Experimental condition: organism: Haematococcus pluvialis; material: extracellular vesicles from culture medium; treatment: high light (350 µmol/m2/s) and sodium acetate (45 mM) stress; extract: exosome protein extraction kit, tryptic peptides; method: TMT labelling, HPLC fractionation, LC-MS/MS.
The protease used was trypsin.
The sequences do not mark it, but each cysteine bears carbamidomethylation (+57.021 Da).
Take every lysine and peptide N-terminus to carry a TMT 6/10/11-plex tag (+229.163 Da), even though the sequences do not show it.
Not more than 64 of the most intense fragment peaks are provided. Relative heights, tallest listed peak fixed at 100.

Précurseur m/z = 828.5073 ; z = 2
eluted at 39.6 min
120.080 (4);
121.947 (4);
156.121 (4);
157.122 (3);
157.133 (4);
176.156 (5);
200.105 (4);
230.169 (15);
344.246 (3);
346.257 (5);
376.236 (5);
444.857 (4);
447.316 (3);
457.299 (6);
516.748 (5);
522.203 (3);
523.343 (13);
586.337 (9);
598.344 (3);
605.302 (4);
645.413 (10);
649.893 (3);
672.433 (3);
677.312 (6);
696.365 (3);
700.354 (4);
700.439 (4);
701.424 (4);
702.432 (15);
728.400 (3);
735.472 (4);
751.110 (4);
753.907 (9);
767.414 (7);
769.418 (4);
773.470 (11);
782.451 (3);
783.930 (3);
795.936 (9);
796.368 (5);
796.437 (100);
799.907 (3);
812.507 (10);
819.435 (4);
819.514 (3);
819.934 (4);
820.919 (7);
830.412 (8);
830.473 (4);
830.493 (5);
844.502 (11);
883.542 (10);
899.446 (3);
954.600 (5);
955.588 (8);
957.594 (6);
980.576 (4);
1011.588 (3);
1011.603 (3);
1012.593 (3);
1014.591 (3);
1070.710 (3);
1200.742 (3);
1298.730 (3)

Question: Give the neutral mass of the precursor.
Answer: The m/z less the proton mass (1.00728), all multiplied by 2, is 1655.000 Da.

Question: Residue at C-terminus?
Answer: Lysine, written K.

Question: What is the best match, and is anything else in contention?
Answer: {"AGVELLAAGPTAK": "secure, 99%"}

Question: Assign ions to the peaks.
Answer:
230.169 whole tag
447.316 y2
457.299 b3
586.337 b4
645.413 y4
649.893 y11^2+
702.432 y5
773.470 y6
812.507 b6
819.514 precursor-H2O^2+
844.502 y7
883.542 b7
957.594 y8
1011.603 b9

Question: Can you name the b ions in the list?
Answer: b3, b4, b6, b7 and b9.

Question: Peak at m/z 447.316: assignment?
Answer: m/z 447.316 corresponds to y2, i.e. the last 2 residues (AK), charge 1+.

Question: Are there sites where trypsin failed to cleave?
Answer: No site was missed.

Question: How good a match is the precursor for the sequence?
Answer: Since the calculated m/z is 828.5085, the error works out to -1.4 ppm.